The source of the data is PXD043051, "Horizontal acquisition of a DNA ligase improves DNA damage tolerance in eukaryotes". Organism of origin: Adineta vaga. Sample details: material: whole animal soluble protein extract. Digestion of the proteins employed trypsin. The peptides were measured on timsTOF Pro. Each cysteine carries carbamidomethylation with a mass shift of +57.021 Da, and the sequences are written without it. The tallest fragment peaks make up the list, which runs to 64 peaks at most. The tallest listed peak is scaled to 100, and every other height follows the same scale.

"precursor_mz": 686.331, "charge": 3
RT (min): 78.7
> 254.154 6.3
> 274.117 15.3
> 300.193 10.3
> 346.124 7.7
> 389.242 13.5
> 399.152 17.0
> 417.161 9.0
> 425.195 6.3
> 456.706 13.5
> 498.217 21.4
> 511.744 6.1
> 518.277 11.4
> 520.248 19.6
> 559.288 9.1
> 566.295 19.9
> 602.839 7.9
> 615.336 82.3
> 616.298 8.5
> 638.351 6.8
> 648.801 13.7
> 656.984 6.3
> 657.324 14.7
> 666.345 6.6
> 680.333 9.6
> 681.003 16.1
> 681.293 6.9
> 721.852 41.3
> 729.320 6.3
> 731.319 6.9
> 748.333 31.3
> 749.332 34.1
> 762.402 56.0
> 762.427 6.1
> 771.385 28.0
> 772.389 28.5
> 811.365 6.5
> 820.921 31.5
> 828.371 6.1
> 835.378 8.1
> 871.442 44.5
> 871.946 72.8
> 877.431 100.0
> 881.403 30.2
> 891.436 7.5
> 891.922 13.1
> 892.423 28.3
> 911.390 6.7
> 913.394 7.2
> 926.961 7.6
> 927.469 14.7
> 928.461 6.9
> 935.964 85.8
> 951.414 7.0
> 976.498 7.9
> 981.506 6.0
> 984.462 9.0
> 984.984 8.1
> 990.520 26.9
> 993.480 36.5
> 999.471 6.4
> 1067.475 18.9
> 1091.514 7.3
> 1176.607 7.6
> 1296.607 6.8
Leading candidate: ADE[+14.0157]SVVHEWIDFPELEK - 0.60; AD[+14.0157]ESVVHEWIDFPELEK - 0.05
The fragments leave the site open.
Neutral mass: 2055.971 Da
Interpreted peaks for the first candidate:
m/z 389.242: y3+
m/z 518.277: y4+
m/z 615.336: y5+
m/z 762.402: y6+
m/z 877.431: y7+
m/z 990.520: y8+
m/z 1176.607: y9+
m/z 721.852: y11++
m/z 771.385: y12++
m/z 820.921: y13++
m/z 935.964: y15++
m/z 993.480: y16++
m/z 417.161: b4+
m/z 881.403: b8+
m/z 1067.475: b9+
m/z 891.436: b15++
m/z 926.961: y15-H2O++
m/z 984.462: y16-H2O++
m/z 399.152: b4-H2O+
m/z 498.217: b5-H2O+
m/z 680.333: precursor-H2O+++
m/z 346.124: DE[+14.0157]S internal
m/z 927.469: y15-H2O++ isotope